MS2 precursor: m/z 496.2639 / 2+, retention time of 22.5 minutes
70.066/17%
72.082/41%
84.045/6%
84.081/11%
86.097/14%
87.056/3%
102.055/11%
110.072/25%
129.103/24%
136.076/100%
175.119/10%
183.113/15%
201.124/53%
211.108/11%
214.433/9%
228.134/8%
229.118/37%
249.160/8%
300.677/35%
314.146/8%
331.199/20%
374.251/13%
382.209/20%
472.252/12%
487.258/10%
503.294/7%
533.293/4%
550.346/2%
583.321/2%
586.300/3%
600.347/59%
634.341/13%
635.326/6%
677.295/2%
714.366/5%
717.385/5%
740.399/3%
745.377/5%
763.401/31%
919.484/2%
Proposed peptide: EVYPEARK
Chance of being right: 0.98
Other candidates: none
Mods: none; Monoisotopic mass: 990.5134 Da; Intensity explained: 68%; Cleavages seen: 4 of 7; Observed mass: 990.513 Da; Order not shown by the fragments: E1-V2, A6-K8
Annotation:
imm(Y)	136.076
y5	600.347
a2	201.124
imm(V)	72.082
b2	229.118
y5²⁺	300.677
y1-H2O	129.103
y6²⁺	382.209
imm(P)	70.066
y3	374.251
imm(K-NH3)	84.081
b2-H2O	211.108
a1	102.055
precursor-H2O²⁺	487.258
y4	503.294
imm(E-H2O)	84.045
y5-NH3	583.321
Likely co-fragmented peptide: AGVETTTPSK/2 at m/z 495.76, with b3 228.134, y3 331.199, y5 533.293, y6 634.341

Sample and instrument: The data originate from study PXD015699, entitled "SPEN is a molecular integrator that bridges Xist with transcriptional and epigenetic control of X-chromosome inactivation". The sample was sourced from Mus musculus. The sample: material: nuclear extract; extract: GFP-trap immunoprecipitate. The proteins were cleaved with trypsin. Spectra were acquired by HCD fragmentation; the instrument was Q Exactive HF-X.